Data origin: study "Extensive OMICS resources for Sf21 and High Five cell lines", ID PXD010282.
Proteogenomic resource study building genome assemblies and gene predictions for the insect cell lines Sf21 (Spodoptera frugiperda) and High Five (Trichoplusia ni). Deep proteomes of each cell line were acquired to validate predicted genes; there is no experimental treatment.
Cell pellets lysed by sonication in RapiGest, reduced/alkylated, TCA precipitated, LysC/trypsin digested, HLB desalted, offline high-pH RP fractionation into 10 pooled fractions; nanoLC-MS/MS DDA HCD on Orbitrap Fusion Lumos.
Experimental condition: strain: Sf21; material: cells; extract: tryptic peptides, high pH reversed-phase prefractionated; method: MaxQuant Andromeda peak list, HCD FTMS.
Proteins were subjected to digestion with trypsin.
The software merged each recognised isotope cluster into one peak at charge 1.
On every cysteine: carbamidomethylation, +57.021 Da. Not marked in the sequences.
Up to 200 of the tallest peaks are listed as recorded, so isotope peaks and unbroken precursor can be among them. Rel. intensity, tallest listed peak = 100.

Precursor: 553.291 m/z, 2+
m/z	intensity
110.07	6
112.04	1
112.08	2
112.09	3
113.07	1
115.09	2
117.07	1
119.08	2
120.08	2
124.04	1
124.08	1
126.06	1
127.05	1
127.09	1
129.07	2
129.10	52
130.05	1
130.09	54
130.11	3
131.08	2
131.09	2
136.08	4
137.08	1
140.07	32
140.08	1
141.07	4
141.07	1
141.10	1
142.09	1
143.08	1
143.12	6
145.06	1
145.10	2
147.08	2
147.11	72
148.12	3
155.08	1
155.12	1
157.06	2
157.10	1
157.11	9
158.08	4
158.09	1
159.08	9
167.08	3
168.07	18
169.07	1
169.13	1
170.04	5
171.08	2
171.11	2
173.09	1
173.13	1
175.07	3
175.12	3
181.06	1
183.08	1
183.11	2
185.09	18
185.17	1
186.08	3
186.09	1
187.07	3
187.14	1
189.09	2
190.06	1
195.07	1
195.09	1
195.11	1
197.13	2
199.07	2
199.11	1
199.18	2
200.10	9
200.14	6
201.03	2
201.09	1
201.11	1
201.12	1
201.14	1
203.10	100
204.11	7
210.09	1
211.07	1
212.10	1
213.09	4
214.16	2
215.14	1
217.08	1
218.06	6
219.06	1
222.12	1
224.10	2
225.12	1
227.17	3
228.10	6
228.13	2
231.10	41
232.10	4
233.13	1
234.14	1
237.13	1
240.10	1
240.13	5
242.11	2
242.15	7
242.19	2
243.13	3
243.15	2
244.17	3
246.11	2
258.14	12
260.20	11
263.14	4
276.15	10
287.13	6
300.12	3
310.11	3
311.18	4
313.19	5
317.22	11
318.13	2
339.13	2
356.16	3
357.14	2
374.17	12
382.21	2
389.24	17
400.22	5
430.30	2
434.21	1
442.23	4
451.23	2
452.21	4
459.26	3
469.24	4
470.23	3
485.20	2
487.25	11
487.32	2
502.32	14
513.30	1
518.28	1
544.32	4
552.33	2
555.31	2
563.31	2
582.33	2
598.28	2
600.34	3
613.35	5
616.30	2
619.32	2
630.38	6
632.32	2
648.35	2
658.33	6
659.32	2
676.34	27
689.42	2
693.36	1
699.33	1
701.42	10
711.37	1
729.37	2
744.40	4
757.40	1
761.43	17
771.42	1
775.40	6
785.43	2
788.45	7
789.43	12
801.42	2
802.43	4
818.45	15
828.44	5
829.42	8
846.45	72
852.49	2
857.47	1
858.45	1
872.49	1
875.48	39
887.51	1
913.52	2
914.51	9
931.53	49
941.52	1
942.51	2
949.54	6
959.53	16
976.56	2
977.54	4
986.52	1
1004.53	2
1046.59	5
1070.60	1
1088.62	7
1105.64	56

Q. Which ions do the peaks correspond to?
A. 129.10: y1-H2O, 130.09: y1-NH3, 130.11: y1-H2O isotope, 131.09: y1-NH3 isotope, 147.11: y1, 148.12: y1 isotope, 203.10: a2, 204.11: a2 isotope, 213.09: b2-H2O, 228.10: internal SSA-H2O, 231.10: b2, 232.10: b2 isotope, 246.11: internal SSA, 258.14: y2-H2O, 276.15: y2, 287.13: internal SAQ, 300.12: b3-H2O, 313.19: internal AQL, 318.13: b3, 374.17: internal SSAQ, 389.24: y3, 400.22: internal SAQL, 502.32: y4, 613.35: y5-NH3, 630.38: y5, 699.33: b7-H2O, 701.42: y6, 771.42: y7-NH3, 788.45: y7, 857.47: y8-H2O, 858.45: y8-NH3, 875.48: y8, 986.52: y9-H2O, 1004.53: y9

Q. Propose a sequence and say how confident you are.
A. {"TESSAQLLEK": "99%"}

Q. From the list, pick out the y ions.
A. y1, y2, y3, y4, y5, y6, y7, y8 and y9.